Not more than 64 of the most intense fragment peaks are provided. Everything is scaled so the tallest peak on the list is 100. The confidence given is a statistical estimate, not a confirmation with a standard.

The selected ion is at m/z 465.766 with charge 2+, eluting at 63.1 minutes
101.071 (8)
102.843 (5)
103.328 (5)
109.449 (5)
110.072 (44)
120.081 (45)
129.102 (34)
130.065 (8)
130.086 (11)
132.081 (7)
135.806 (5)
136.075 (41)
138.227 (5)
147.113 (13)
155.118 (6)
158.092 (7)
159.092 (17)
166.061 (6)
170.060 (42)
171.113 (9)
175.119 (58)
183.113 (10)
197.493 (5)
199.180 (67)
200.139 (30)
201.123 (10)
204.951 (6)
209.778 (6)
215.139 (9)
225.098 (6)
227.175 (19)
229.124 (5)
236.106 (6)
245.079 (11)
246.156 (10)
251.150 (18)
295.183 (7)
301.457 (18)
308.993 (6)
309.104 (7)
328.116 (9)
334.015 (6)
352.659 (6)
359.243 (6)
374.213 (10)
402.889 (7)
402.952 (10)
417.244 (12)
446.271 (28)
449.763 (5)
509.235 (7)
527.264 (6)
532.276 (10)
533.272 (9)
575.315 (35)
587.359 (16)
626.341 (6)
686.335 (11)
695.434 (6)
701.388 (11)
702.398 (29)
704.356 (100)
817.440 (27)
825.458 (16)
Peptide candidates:
#1 LLEESIAR (confident, 99%)
PTMs: none | Monoisotopic mass: 929.5182 Da | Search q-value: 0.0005 | Protein's organism: Sus scrofa | Precursor neutral mass: 929.517 Da | Stretches of unproven order: none
Peaks accounted for: y(1)-NH3 = 158.092 | y(1) = 175.119 | a(2) = 199.180 | b(2) = 227.175 | y(2) = 246.156 | y(3) = 359.243 | y(4) = 446.271 | y(5) = 575.315 | y(6) = 704.356 | y(7) = 817.440

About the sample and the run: The origin of the sample is Sus scrofa domesticus. Digested with trypsin. Spectra were recorded on Q Exactive HF using HCD fragmentation.